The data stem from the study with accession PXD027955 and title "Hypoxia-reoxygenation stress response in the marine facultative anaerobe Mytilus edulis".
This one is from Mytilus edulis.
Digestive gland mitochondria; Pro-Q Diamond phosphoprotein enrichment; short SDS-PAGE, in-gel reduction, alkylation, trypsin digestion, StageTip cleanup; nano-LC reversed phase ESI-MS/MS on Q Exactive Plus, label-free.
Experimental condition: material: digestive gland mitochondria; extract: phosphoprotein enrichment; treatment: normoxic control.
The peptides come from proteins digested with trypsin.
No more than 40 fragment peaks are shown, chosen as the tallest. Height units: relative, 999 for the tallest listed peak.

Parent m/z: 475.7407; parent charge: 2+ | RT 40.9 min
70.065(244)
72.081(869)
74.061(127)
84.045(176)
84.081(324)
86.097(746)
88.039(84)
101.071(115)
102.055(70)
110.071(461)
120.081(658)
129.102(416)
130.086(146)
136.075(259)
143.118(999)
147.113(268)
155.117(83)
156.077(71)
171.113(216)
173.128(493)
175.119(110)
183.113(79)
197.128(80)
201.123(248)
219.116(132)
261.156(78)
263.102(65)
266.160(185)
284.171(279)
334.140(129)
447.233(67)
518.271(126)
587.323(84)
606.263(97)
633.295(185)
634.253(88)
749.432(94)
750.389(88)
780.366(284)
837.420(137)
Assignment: AVFDAYHK
Estimated probability: 99%
Mods: none | Monoisotopic mass: 949.4658 Da | Backbone bonds with an ion: 6 of 7 | Protein match: Annexin (MEDL_5833, A0A8S3Q2H6) | Location: 206-213 | Precursor neutral mass: 949.467 Da
Fragment annotation:
147.113: y1
284.171: y2
447.233: y3
518.271: y4
633.295: y5
780.366: y6
171.113: b2
129.102: y1-H2O
130.086: y1-NH3
266.160: y2-H2O
143.118: a2
263.102: internal-FD
334.140: internal-FDA
72.081: Imm-V
84.081: Imm-K-NH3
88.039: Imm-D
110.071: Imm-H
120.081: Imm-F
136.075: Imm-Y